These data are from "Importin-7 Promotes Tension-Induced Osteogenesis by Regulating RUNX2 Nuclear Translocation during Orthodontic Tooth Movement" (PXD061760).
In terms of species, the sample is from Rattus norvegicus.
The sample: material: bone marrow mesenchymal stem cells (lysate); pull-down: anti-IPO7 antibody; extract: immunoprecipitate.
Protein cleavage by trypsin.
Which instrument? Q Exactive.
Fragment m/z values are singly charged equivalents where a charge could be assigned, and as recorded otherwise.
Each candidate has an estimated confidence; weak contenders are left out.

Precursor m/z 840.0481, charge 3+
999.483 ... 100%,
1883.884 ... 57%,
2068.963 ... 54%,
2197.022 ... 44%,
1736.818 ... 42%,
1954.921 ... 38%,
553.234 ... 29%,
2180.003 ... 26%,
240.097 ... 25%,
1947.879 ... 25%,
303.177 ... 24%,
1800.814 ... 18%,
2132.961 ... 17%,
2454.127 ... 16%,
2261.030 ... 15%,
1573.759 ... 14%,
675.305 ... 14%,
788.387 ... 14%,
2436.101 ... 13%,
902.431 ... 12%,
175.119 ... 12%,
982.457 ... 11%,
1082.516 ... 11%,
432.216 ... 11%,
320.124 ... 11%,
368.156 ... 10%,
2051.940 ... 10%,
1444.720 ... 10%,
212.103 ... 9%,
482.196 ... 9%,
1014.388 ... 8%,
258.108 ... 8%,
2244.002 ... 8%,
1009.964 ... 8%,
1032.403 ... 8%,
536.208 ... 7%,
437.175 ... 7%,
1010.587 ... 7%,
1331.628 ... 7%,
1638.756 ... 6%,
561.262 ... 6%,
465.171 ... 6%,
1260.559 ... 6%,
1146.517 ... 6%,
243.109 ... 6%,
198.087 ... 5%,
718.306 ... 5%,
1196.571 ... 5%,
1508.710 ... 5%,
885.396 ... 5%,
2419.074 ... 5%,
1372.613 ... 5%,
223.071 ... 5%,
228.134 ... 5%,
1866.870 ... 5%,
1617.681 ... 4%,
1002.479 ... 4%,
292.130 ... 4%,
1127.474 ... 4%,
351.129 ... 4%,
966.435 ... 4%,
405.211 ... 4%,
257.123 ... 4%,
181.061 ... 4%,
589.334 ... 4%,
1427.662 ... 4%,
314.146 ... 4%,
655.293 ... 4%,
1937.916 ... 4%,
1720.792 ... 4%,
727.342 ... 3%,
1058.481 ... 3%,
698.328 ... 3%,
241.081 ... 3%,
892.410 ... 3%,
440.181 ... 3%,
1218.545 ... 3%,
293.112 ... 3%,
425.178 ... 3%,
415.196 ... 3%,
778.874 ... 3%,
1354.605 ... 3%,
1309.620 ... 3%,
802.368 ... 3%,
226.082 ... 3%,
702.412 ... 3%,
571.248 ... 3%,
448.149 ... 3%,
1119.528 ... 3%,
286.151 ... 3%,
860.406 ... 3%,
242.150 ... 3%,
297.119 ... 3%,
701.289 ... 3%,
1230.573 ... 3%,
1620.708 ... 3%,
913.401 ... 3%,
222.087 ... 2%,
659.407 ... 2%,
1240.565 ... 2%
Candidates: {"EQQNAFYEILNM[Oxidation]PNLNEEQR with a sodium ion in place of a proton (+21.982 Da); the site is not settled": 0.90}
Taxon: Staphylococcus aureus
Labelled peaks: 175.119 is y1, 212.103 is int PN, 228.134 is int LN, 240.097 is b2-H2O, 241.081 is b2-NH3, 243.109 is int QN, 257.123 is int QQ, 258.108 is b2, 286.151 is y2-NH3, 303.177 is y2, 314.146 is int QNA, 368.156 is b3-H2O, 415.196 is y3-NH3, 432.216 is y3, 482.196 is b4-H2O, 553.234 is b5-H2O, 561.262 is y4, 571.248 is b5, 675.305 is y5, 701.289 is b6-NH3, 788.387 is y6, 885.396 is y7-NH3, 902.431 is y7, 982.457 is y8-NH3, 999.483 is y8, 1009.964 is y16^2, 1014.388 is b8-H2O, 1032.403 is b8, 1058.481 is y17-NH3^2, 1082.516 is y9-CH4SO, 1127.474 is b9-H2O, 1146.517 is y9, 1240.565 is b10-H2O, 1260.559 is y10, 1354.605 is b11-H2O, 1372.613 is b11, 1573.759 is y13-CH4SO, 1736.818 is y14-CH4SO, 1800.814 is y14, 1883.884 is y15-CH4SO, 1947.879 is y15, 1954.921 is y16-CH4SO, 2068.963 is y17-CH4SO, 2132.961 is y17, 2197.022 is y18-CH4SO, 2244.002 is y18-NH3, 2261.030 is y18